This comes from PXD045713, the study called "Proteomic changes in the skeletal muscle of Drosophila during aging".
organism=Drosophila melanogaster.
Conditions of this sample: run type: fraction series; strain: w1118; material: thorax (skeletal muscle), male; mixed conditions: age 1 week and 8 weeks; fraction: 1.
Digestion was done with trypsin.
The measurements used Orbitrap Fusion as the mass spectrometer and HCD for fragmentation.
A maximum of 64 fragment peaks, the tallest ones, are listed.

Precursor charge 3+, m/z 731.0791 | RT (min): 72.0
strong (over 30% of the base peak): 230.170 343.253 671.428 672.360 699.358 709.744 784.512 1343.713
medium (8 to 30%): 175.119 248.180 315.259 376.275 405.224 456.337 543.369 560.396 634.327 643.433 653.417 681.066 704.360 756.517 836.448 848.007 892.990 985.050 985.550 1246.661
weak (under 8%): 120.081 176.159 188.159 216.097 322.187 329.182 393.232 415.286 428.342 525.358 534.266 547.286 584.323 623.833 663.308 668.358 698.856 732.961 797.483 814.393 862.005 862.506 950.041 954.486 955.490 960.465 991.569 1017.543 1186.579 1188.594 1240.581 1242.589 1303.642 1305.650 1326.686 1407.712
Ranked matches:
- [TMT6plex]-LISQIPPK[TMT6plex]EEEM[Oxidation]FR (prob. 0.99)
Theoretical neutral mass: 2190.2124 Da
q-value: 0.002
Observed mass: 2190.215 Da
Fragment assignments: F immonium (120.081), y_1+ (175.119), intact tag (230.170), a_1+ (315.259), y_2+ (322.187), internal-ISQ (329.182), b_1+ (343.253), y_3-CH4SO+ (405.224), a_2+ (428.342), b_2+ (456.337), b_3-H2O+ (525.358), y_4-CH4SO+ (534.266), b_3+ (543.369), a_4+ (643.433), b_4-H2O+ (653.417), y_5-CH4SO+ (663.308), b_4+ (671.428), y_9-CH4SO++ (672.360), y_9++ (704.360), precursor-CH4SO+++ (709.744), b_9++ (732.961), a_5+ (756.517), b_5+ (784.512), b_10++ (797.483), b_11++ (862.005), b_11++ isotope (862.506), y_8-CH4SO+ (1246.661), y_9-CH4SO+ (1343.713), y_9+ (1407.712)